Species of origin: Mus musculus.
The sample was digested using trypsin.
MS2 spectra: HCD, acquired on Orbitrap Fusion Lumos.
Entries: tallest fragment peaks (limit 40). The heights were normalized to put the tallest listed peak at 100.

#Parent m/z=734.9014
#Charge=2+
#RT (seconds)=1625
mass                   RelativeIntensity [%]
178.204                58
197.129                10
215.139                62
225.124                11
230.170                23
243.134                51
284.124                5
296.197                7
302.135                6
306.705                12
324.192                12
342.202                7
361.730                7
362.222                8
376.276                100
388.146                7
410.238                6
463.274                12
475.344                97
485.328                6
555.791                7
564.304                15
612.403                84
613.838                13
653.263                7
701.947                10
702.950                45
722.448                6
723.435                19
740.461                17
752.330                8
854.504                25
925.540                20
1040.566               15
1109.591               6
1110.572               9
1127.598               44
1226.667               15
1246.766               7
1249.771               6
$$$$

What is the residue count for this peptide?
11 residues.

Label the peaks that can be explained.
215.139	a2
225.124	b2-H2O
230.170	whole tag
243.134	b2
284.124	VSD-H2O internal
302.135	VSD internal
324.192	b3-H2O
342.202	b3
376.276	y1
388.146	SDAN internal
463.274	y6++
475.344	y2
555.791	y8-NH3++
564.304	y8++
612.403	y3
613.838	y9++
722.448	y4-H2O
723.435	y4-NH3
740.461	y4
854.504	y5
925.540	y6
1040.566	y7
1109.591	y8-H2O
1110.572	y8-NH3
1127.598	y8
1226.667	y9

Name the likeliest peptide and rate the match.
ELVSDANQHVK(tmt) (confident)

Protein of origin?
Serine/threonine-protein phosphatase 2A 65 kDa regulatory subunit A alpha isoform (Ppp2r1a, Q76MZ3), residues 332 to 342.

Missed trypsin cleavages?
None present.